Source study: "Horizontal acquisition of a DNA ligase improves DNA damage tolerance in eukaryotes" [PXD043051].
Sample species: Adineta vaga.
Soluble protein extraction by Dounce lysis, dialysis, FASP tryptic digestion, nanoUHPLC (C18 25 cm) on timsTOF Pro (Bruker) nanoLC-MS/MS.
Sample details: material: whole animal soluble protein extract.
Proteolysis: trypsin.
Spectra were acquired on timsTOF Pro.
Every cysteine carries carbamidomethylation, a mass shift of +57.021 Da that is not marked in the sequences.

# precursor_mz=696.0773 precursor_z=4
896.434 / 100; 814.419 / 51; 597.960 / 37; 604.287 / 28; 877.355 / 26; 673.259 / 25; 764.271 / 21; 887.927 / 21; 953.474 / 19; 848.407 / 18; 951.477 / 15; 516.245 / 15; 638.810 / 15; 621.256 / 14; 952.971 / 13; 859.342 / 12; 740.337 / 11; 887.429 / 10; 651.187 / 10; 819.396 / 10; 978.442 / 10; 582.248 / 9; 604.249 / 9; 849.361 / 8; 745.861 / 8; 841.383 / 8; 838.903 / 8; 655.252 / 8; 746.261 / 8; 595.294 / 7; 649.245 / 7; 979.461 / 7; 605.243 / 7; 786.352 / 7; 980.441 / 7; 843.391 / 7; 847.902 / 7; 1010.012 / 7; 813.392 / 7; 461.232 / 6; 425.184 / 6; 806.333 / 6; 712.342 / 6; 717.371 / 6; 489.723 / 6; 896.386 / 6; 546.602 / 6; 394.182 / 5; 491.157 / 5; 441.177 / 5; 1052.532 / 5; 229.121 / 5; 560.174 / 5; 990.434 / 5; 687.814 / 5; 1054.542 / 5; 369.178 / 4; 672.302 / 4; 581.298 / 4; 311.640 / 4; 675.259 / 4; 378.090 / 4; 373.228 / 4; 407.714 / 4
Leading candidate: IDASGCCILPGFVDAH[+15.9949]THPIWAGDR (65%)
Marked peaks:
- b2+, 229.121
- b4-H2O+, 369.178
- GCC internal, 378.090
- y7++, 407.714
- PGFVD internal, 516.245
- y14+++, 546.602
- y16+++, 597.960
- b6+, 604.249
- y5+, 604.287
- y11++, 638.810
- y12-NH3++, 687.814
- y6+, 717.371
- y13++, 745.861
- b7-H2O+, 746.261
- b7+, 764.271
- y7+, 814.419
- y14++, 819.396
- y15-H2O++, 838.903
- y15++, 847.902
- a8+, 849.361
- b8-H2O+, 859.342
- b8+, 877.355
- y16-H2O++, 887.429
- y16-NH3++, 887.927
- y16++, 896.434
- y8+, 951.477
- y17++, 952.971
- y17++ isotope, 953.474
- b9+, 990.434
- y9+, 1052.532